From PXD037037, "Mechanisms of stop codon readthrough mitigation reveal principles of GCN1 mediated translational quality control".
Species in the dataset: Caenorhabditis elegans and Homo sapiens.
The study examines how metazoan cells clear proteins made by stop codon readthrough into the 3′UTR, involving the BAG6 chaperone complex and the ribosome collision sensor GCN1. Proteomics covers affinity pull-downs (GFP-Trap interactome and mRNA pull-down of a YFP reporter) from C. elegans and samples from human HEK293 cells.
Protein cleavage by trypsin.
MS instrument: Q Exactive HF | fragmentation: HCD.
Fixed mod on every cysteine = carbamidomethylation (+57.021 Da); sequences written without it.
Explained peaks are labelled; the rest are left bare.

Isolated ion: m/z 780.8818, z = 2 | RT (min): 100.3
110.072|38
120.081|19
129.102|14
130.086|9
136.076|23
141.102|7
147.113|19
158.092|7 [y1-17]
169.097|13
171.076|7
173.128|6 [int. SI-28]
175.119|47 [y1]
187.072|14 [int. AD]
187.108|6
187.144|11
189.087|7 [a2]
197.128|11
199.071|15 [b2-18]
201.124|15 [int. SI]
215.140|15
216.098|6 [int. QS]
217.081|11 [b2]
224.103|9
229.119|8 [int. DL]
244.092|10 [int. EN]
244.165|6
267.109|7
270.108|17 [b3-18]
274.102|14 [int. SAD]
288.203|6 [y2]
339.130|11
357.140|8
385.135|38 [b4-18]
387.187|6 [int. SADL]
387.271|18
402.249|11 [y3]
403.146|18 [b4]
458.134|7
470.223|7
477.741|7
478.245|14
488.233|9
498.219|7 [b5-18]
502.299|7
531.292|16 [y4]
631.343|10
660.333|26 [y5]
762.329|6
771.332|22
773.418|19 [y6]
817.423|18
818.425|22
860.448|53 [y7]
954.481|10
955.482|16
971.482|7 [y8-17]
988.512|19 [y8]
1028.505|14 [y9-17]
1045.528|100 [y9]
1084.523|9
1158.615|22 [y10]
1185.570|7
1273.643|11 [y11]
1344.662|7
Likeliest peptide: ESADLGQSIEENLR - 0.99
Calculated monoisotopic mass: 1559.7427 Da
Precursor mass error: +4.0 ppm
Backbone bonds with an ion: 12 of 13
Observed mass: 1559.749 Da
Order not fixed by the main ion series: E1-S2